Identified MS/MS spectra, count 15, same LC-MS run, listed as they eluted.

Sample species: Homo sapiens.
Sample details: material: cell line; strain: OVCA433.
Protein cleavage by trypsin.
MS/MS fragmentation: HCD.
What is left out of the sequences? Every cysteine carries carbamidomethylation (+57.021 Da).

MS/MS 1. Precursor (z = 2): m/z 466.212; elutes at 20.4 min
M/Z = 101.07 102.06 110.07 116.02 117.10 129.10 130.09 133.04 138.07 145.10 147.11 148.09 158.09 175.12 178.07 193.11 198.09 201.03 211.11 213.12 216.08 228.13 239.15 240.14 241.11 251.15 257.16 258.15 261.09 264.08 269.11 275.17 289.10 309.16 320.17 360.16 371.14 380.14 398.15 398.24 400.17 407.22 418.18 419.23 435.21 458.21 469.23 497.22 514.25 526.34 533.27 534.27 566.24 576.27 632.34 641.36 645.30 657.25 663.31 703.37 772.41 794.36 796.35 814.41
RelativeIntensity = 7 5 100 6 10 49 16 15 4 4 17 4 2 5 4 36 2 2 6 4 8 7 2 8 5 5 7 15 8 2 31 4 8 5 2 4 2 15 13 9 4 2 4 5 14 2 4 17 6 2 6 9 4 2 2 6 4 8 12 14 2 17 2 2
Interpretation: HMEVCQK (99%)
Protein: Zinc finger protein 512B (ZNF512B, Q96KM6) | Measured neutral mass: 930.409 Da
Ions assigned:
- imm. Q, 101.07
- imm. E, 102.06
- imm. H, 110.07
- y1-H2O, 129.10
- y1-NH3, 130.09
- imm. C(cam), 133.04
- y1, 147.11
- a2, 241.11
- y2-H2O, 257.16
- y2-NH3, 258.15
- int(ME), 261.09
- b2, 269.11
- y2, 275.17
- int(CQ), 289.10
- int(MEV), 360.16
- b3-H2O, 380.14
- b3, 398.15
- y3-NH3, 418.18
- y3, 435.21
- a4, 469.23
- b4, 497.22
- y4, 534.27
- y5-H2O, 645.30
- b5, 657.25
- y5, 663.31
- y6, 794.36

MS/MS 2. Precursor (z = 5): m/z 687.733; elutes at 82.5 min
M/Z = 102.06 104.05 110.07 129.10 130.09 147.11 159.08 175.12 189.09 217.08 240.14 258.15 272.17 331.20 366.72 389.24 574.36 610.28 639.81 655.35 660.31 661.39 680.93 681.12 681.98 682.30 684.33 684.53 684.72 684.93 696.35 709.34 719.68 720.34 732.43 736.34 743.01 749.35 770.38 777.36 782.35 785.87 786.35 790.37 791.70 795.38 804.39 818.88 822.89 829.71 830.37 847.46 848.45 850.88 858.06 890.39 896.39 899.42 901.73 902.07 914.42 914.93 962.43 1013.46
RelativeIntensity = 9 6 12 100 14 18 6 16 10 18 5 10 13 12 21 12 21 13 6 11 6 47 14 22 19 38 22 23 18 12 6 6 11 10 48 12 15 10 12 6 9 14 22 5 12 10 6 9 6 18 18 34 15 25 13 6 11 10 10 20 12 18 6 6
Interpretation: KMENCLGESRHEVEKSEISENTDASGKIEK (90%)
Protein: LIM domain and actin-binding protein 1 (LIMA1, Q9UHB6) | Measured neutral mass: 3433.629 Da
Ions assigned:
- imm. E, 102.06
- imm. M, 104.05
- imm. H, 110.07
- y1-H2O, 129.10
- y1-NH3, 130.09
- y1, 147.11
- int(AS), 159.08
- int(ES-CO), 189.09
- int(ES), 217.08
- y2-H2O, 258.15
- y6++, 331.20
- y7++, 366.72
- y3, 389.24
- y5, 574.36
- y12++, 639.81
- y6, 661.39
- b17+++, 681.98
- parent-NH3^5, 684.33
- parent-NH3^5 iso1, 684.53
- parent-NH3^5 iso2, 684.72
- parent-NH3^5 iso3, 684.93
- y13++, 696.35
- b18+++, 719.68
- y7, 732.43
- b12++, 736.34
- b13-NH3++, 777.36
- b13++, 785.87
- b20+++, 791.70
- y15-H2O++, 795.38
- y15++, 804.39
- b21+++, 829.71
- y8, 847.46
- b23+++, 901.73
- b23+++ iso1, 902.07
- b15++, 914.42
- b15++ iso1, 914.93
- b17-H2O++, 1013.46

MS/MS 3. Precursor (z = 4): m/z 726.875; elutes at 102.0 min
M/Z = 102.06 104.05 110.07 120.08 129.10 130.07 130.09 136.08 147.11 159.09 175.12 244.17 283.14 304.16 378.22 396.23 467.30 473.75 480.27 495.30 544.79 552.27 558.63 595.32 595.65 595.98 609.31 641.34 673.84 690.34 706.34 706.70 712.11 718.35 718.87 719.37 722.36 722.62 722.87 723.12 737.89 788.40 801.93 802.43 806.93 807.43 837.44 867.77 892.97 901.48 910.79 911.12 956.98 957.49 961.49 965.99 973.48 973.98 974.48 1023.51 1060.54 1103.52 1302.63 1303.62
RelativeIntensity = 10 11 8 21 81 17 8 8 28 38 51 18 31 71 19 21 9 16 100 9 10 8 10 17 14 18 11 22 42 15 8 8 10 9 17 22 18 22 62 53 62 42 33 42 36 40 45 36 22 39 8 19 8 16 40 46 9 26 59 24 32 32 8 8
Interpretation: INREQFWEQAKKEEELRKEEER (99%)
Protein: Drebrin (DBN1, Q16643) | Measured neutral mass: 2903.471 Da
Ions assigned:
- imm. E, 102.06
- imm. F, 120.08
- imm. W, 159.09
- y1, 175.12
- y2, 304.16
- y7++, 480.27
- y8++, 544.79
- b8++, 552.27
- y13+++, 558.63
- y9++, 609.31
- b5, 641.34
- y10++, 673.84
- y5, 690.34
- parent-H2O++++, 722.36
- parent-NH3++++, 722.62
- parent-NH3++++ iso1, 722.87
- parent-NH3++++ iso2, 723.12
- y11++, 737.89
- b6, 788.40
- y12++, 801.93
- y12++ iso1, 802.43
- y13++, 837.44
- b20+++, 867.77
- y14-NH3++, 892.97
- y14++, 901.48
- b21+++, 910.79
- b21+++ iso1, 911.12
- y15-H2O++, 956.98
- y15-NH3++, 957.49
- y15++, 965.99
- b15++, 973.48
- b7, 974.48
- b8, 1103.52
- b10, 1302.63

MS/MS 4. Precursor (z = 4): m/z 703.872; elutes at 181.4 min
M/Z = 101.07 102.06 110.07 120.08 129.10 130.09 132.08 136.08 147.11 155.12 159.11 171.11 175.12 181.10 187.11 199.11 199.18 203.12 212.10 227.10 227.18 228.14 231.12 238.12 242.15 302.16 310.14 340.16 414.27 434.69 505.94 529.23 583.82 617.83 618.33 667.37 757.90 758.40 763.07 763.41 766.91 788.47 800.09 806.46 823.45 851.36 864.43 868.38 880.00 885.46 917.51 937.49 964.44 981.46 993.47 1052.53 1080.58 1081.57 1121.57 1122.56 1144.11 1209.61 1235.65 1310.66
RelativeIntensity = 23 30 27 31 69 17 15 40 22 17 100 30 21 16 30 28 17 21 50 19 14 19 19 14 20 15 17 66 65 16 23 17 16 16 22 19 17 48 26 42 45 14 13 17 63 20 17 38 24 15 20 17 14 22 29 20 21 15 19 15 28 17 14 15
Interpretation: SVPNQPSTNEILQAVLKECSKENVK (90%)
Protein: Proteasome adapter and scaffold protein ECM29 (ECPAS, Q5VYK3) | Measured neutral mass: 2811.459 Da
Ions assigned:
- imm. Q, 101.07
- imm. E, 102.06
- y1-H2O, 129.10
- y1-NH3, 130.09
- y1, 147.11
- a2, 159.11
- b2, 187.11
- int(PNQ), 340.16
- int(PSTNE), 529.23
- y10++, 617.83
- y10++ iso1, 618.33
- y11++, 667.37
- y13-H2O++, 757.90
- y13-NH3++, 758.40
- y20+++, 763.07
- y20+++ iso1, 763.41
- y13++, 766.91
- y14++, 823.45
- y7, 864.43
- y15++, 880.00
- y8, 993.47
- y9, 1121.57
- y20++, 1144.11

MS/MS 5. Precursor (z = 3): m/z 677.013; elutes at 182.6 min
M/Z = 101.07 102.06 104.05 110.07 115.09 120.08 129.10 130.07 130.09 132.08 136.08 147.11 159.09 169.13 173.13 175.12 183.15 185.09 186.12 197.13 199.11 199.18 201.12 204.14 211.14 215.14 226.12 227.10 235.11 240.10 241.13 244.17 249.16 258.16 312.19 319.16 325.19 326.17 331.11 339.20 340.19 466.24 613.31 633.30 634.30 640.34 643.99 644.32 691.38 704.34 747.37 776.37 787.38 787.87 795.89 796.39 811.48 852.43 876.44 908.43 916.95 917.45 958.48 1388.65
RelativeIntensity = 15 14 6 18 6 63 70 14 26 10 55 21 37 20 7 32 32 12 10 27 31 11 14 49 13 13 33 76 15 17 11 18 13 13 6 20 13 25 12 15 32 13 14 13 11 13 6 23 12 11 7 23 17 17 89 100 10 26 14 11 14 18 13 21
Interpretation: VPQ(+0.98)LPITNFNRDWQDGK (95%)
Protein: Filamin-C (FLNC, Q14315) | Measured neutral mass: 2028.017 Da
Ions assigned:
- imm. Q, 101.07
- imm. F, 120.08
- y1-H2O, 129.10
- y1-NH3, 130.09
- y1, 147.11
- imm. W, 159.09
- a2, 169.13
- y2-H2O, 186.12
- b2, 197.13
- y2, 204.14
- int(PIT), 312.19
- y3, 319.16
- b3, 326.17
- int(PQ(+0.98)L), 340.19
- y5, 633.30
- y16+++, 643.99
- y12++, 747.37
- y13-NH3++, 787.38
- y13++, 795.89
- y13++ iso1, 796.39
- y14++, 852.43
- y15-NH3++, 908.43
- y15++, 916.95
- y15++ iso1, 917.45

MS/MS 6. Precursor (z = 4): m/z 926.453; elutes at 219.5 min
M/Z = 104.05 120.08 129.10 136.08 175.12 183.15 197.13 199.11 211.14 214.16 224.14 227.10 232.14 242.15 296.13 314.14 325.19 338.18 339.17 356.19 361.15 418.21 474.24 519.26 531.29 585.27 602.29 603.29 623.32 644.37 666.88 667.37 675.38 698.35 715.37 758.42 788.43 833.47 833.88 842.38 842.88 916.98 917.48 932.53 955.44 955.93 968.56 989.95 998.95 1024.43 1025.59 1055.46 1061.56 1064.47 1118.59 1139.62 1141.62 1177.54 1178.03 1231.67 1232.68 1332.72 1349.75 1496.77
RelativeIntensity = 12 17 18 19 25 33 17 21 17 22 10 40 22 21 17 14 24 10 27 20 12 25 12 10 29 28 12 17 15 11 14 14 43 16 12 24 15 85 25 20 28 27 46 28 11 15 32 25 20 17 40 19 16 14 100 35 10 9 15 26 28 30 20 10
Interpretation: M(+15.99)TEQHFPHPIQSFSPESMPEPLNGPINILGEGR (90%)
Protein: Phosphoribosylformylglycinamidine synthase (PFAS, O15067) | Measured neutral mass: 3701.783 Da
Ions assigned:
- imm. M, 104.05
- imm. F, 120.08
- y1, 175.12
- y2, 232.14
- b3-CH4SO, 314.14
- int(PLN), 325.19
- y4, 418.21
- y5, 531.29
- y6, 644.37
- y13-NH3++, 666.88
- y13-NH3++ iso1, 667.37
- y13++, 675.38
- y7, 758.42
- y15++, 788.43
- b14-NH3++, 833.88
- b14++, 842.38
- b14++ iso1, 842.88
- b16++, 955.44
- y9, 968.56
- b17-H2O++, 989.95
- b17++, 998.95
- b8, 1024.43
- y10, 1025.59
- b18-H2O++, 1055.46
- b18++, 1064.47
- y11, 1139.62
- y13-NH3, 1332.72
- y13, 1349.75

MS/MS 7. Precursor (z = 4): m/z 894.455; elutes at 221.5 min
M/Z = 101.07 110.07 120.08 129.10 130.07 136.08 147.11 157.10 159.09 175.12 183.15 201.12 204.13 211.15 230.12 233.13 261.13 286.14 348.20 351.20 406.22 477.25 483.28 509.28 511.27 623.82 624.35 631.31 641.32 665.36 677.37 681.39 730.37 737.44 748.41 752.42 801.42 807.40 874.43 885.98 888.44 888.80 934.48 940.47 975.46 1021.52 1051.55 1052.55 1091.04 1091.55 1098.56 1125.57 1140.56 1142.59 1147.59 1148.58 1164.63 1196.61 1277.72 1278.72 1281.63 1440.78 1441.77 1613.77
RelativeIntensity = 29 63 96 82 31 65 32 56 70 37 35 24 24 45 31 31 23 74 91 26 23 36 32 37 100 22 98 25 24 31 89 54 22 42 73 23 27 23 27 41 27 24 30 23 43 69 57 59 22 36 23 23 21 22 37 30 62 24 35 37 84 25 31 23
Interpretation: VGEVYQQLHAAMSQAPVKENIPYSWASLACVK (90%)
Protein: Rhophilin-2 (RHPN2, Q8IUC4) | Measured neutral mass: 3573.791 Da
Ions assigned:
- imm. Q, 101.07
- imm. H, 110.07
- a2, 129.10
- imm. Y, 136.08
- y1, 147.11
- b2, 157.10
- imm. W, 159.09
- int(IP-CO), 183.15
- int(SL), 201.12
- int(IP), 211.15
- int(PY-CO), 233.13
- int(PY), 261.13
- b3, 286.14
- y3, 406.22
- y4, 477.25
- y9++, 511.27
- y11++, 641.32
- y6, 677.37
- int(PVKENI), 681.39
- y7, 748.41
- b15++, 807.40
- y8, 934.48
- y9, 1021.52
- b20++, 1091.04
- b20++ iso1, 1091.55
- b10, 1125.57
- b21++, 1147.59
- b11, 1196.61
- y11, 1281.63
- b15, 1613.77

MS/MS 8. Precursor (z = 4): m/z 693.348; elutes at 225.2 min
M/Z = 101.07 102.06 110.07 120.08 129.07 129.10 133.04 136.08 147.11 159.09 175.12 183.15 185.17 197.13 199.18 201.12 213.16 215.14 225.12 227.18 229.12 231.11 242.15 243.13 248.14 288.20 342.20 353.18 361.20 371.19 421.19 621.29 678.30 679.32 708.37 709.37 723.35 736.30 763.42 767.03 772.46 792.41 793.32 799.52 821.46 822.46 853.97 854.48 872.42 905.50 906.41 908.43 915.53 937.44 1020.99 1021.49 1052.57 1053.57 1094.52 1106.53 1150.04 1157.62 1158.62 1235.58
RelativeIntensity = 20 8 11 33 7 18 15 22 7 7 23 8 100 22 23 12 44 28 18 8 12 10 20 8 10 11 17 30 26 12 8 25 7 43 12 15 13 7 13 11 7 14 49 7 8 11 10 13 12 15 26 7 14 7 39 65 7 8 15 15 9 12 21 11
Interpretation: LVEIQFPAEHGWKESLLGDMEWR (99%)
Protein: E3 ubiquitin-protein ligase RNF213 (RNF213, Q63HN8) | Measured neutral mass: 2769.363 Da
Ions assigned:
- imm. Q, 101.07
- imm. E, 102.06
- imm. H, 110.07
- imm. F, 120.08
- imm. W, 159.09
- y1, 175.12
- a2, 185.17
- int(LL-CO), 199.18
- int(SL), 201.12
- b2, 213.16
- int(EI-CO), 215.14
- int(EI-H2O), 225.12
- int(LL), 227.18
- int(VE), 229.12
- int(IQ), 242.15
- int(EI), 243.13
- b3, 342.20
- int(EIQ-H2O), 353.18
- y2, 361.20
- int(EIQ), 371.19
- y4, 621.29
- int(PAEHGW), 678.30
- y5, 736.30
- y6, 793.32
- y14++, 872.42
- y7, 906.41
- y17++, 1020.99
- y17++ iso1, 1021.49
- y18++, 1094.52
- y9, 1106.53
- y19-NH3++, 1150.04
- y10, 1235.58

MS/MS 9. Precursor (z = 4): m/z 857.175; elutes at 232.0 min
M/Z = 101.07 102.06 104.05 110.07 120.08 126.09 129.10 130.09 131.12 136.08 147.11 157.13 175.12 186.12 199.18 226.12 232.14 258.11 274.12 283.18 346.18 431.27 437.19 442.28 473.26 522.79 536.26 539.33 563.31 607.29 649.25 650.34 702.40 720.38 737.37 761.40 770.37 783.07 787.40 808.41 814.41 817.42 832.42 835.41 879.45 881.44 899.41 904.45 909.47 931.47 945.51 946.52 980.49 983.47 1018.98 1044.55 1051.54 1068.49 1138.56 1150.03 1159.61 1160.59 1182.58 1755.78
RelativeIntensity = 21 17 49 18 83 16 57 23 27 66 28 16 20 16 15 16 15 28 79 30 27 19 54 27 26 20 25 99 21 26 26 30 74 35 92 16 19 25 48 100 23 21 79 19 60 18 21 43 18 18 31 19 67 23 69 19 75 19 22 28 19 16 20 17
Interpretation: (+42.01)-FLKSGDAAIVDMVPGKPMCVESFSDYPPLGR (99%)
Measured neutral mass: 3424.671 Da
Ions assigned:
- imm. E, 102.06
- imm. M, 104.05
- imm. F, 120.08
- imm. Y, 136.08
- y1, 175.12
- y2, 232.14
- int(DAA), 258.11
- int(PGK), 283.18
- b3, 431.27
- y4, 442.28
- b9++, 473.26
- b10++, 522.79
- y5, 539.33
- y6, 702.40
- b8-H2O, 814.41
- y7, 817.42
- b8, 832.42
- y8, 904.45
- b9, 945.51
- y18++, 1018.98
- y10, 1138.56
- b11, 1159.61

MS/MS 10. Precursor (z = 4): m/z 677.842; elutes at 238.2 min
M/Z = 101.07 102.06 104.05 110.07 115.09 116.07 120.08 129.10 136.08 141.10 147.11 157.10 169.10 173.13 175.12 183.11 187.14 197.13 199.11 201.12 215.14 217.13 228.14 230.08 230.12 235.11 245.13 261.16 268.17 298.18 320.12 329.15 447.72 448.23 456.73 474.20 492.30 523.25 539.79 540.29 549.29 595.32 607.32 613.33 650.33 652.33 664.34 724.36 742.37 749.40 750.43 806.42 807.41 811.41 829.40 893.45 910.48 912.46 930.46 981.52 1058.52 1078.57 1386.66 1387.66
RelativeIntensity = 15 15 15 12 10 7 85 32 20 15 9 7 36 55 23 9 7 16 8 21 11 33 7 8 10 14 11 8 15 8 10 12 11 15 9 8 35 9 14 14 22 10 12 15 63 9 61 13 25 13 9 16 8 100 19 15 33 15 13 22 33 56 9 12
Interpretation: EVRVEESTQVGGDPFPAVFGDFLGR (99%)
Protein: Filamin-C (FLNC, Q14315) | Measured neutral mass: 2707.339 Da
Ions assigned:
- imm. Q, 101.07
- a1, 102.06
- imm. F, 120.08
- int(VG-CO), 129.10
- int(PA-CO), 141.10
- int(VG), 157.10
- int(PA), 169.10
- y1, 175.12
- a2, 201.12
- int(PF-CO), 217.13
- int(QV), 228.14
- int(GGD), 230.08
- int(TQ), 230.12
- int(PF), 245.13
- int(PAV), 268.17
- int(FGD), 320.12
- int(VGGD), 329.15
- b8-H2O++, 456.73
- y4, 492.30
- y10++, 539.79
- y10++ iso1, 540.29
- b5-H2O, 595.32
- y5, 607.32
- b5, 613.33
- y6, 664.34
- b6-H2O, 724.36
- b6, 742.37
- y7, 811.41
- b7, 829.40
- y8-NH3, 893.45
- y8, 910.48
- b8-H2O, 912.46
- b8, 930.46
- y9, 981.52
- b9, 1058.52
- y10, 1078.57
- b13, 1386.66
- b13 iso1, 1387.66

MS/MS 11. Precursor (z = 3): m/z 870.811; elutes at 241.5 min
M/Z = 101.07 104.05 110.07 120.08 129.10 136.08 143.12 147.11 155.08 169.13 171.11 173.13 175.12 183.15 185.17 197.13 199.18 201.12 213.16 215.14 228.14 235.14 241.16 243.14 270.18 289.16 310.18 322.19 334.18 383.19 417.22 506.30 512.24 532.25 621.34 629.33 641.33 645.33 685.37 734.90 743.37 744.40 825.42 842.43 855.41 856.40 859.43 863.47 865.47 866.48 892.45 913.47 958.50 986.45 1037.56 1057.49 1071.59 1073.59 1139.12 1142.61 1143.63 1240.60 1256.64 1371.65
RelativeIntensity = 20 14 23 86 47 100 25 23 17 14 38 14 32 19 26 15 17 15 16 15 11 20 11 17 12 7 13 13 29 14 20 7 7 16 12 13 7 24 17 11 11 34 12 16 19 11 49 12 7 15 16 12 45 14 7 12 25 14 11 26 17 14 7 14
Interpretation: VAYVSFGPHAGK(+42.01)LVAIVDVIDQNR (98%)
Protein: Large ribosomal subunit protein eL14 (RPL14, P50914) | Measured neutral mass: 2609.411 Da
Ions assigned:
- imm. Q, 101.07
- imm. H, 110.07
- imm. F, 120.08
- imm. Y, 136.08
- a2, 143.12
- int(GP), 155.08
- b2, 171.11
- y1, 175.12
- int(LV-CO), 185.17
- int(LV), 213.16
- int(GK(+42.01)), 228.14
- y2, 289.16
- b3, 334.18
- y3, 417.22
- y4, 532.25
- y11++, 621.34
- y5, 645.33
- b13++, 685.37
- b14++, 734.90
- y6, 744.40
- y7, 859.43
- y8, 958.50
- y19-NH3++, 1037.56
- y9, 1071.59
- y21++, 1139.12
- y10, 1142.61
- b12, 1256.64

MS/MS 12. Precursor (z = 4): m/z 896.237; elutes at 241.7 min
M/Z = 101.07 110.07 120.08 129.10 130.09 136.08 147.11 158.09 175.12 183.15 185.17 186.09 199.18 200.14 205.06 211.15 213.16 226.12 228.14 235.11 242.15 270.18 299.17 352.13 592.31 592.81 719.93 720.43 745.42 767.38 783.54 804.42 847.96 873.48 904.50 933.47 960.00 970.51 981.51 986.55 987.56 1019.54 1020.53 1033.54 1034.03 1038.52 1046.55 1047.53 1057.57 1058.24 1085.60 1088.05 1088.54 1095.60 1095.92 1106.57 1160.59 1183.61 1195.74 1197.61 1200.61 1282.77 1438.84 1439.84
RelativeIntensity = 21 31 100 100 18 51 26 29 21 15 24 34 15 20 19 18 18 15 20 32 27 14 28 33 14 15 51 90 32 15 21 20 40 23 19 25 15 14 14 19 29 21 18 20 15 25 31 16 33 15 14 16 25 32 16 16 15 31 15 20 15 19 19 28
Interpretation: NALNIVKNDLIAKVDELTCEKDVLQGELEAVK (90%)
Protein: C-Jun-amino-terminal kinase-interacting protein 4 (SPAG9, O60271) | Measured neutral mass: 3580.919 Da
Ions assigned:
- imm. Q, 101.07
- y1-H2O, 129.10
- y1-NH3, 130.09
- y1, 147.11
- a2, 158.09
- b2, 186.09
- b3, 299.17
- y11-NH3++, 592.31
- y11-NH3++ iso1, 592.81
- y7, 745.42
- y8, 873.48
- y9, 986.55
- y27+++, 1019.54
- y18++, 1038.52
- y10, 1085.60
- y19++, 1088.05
- y19++ iso1, 1088.54
- b10, 1095.60
- y11-NH3, 1183.61

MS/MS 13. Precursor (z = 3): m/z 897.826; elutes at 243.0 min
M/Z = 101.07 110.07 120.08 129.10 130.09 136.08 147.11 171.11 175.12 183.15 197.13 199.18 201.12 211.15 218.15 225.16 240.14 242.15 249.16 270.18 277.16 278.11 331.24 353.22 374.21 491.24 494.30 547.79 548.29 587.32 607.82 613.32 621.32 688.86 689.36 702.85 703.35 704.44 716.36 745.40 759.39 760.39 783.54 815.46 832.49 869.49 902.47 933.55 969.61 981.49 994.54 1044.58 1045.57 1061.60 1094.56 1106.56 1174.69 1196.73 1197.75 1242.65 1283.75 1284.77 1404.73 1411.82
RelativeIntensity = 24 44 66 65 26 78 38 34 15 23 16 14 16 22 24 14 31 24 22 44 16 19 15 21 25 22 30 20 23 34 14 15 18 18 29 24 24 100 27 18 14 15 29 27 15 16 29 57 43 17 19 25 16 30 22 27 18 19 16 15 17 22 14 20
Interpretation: (-17.03)-QKLEAYQHLFYLLQTQPIYLAK (99%)
Protein: Ras GTPase-activating-like protein IQGAP3 (IQGAP3, Q86VI3) | Measured neutral mass: 2690.456 Da
Ions assigned:
- imm. Q, 101.07
- imm. H, 110.07
- imm. F, 120.08
- y1-H2O, 129.10
- y1-NH3, 130.09
- imm. Y, 136.08
- y1, 147.11
- int(PI-CO), 183.15
- y2-NH3, 201.12
- int(PI), 211.15
- y2, 218.15
- b2, 240.14
- int(LQ), 242.15
- b5++, 277.16
- y3, 331.24
- b3, 353.22
- int(PIY), 374.21
- b8++, 491.24
- y4, 494.30
- b9++, 547.79
- b9++ iso1, 548.29
- b10++, 621.32
- b11++, 702.85
- b11++ iso1, 703.35
- y6, 704.44
- b6, 716.36
- b12++, 759.39
- y7-NH3, 815.46
- y7, 832.49
- y8, 933.55
- b8, 981.49
- y9-NH3, 1044.58
- y9, 1061.60
- b9, 1094.56
- y10, 1174.69

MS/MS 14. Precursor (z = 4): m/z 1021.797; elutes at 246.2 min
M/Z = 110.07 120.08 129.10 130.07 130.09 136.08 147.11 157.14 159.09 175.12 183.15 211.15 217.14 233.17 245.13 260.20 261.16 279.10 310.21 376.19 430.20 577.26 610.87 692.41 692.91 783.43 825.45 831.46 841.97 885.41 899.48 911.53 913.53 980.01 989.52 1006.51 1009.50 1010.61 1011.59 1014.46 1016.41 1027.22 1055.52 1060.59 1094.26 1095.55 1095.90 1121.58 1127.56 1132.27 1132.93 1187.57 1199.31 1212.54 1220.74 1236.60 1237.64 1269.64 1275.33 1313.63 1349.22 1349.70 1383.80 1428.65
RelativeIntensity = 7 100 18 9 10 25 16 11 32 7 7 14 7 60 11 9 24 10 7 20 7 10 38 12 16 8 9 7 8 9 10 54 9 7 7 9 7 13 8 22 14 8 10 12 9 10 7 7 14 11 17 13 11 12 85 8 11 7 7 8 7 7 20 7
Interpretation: FLDNSLDTVLNRPPGFLQVCDWLYPLVPDRSPVLK (90%)
Protein: Spartin (SPART, Q8N0X7) | Measured neutral mass: 4083.159 Da
Ions assigned:
- imm. F, 120.08
- y1-H2O, 129.10
- y1-NH3, 130.09
- imm. Y, 136.08
- y1, 147.11
- imm. W, 159.09
- int(PL-CO), 183.15
- int(PL), 211.15
- a2, 233.17
- y2, 260.20
- b2, 261.16
- int(PLV), 310.21
- b3, 376.19
- int(LDNS), 430.20
- b5, 577.26
- y11++, 610.87
- y12++, 692.41
- y12++ iso1, 692.91
- y14++, 841.97
- y23+++, 899.48
- y8, 911.53
- y25+++, 989.52
- y9, 1010.61
- y26+++, 1027.22
- y29+++, 1132.27
- y11, 1220.74
- y33+++, 1275.33
- y12, 1383.80

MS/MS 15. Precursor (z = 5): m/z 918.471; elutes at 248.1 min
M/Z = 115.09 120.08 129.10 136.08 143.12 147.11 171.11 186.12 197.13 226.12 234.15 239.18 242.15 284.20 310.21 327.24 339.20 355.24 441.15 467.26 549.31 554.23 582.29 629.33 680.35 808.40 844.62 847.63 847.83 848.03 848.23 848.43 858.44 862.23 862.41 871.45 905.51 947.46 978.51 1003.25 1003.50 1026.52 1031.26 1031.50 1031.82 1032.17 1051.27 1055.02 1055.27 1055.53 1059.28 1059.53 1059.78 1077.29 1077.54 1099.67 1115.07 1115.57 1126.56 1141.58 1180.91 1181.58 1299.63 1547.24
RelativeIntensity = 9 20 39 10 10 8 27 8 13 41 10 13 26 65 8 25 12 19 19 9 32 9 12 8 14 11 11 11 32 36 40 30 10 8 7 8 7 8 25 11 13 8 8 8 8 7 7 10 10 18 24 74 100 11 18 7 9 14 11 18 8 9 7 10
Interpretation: LGLAPQIQDLYGKVDFTEEEINNMKTELEKYGIQMPAFSK (90%)
Protein: Ras GTPase-activating-like protein IQGAP1 (IQGAP1, P46940) | Measured neutral mass: 4587.319 Da
Ions assigned:
- imm. F, 120.08
- y1-H2O, 129.10
- imm. Y, 136.08
- a2, 143.12
- y1, 147.11
- b2, 171.11
- y2, 234.15
- int(GLA), 242.15
- b3, 284.20
- a4, 327.24
- int(PQI), 339.20
- b4, 355.24
- int(PQIQ), 467.26
- y5, 549.31
- int(PQIQD), 582.29
- y6, 680.35
- y7, 808.40
- y15++, 871.45
- y9, 978.51
- b27+++, 1026.52
- y26+++, 1031.50
- y19++, 1115.07
- y19++ iso1, 1115.57
- y10, 1141.58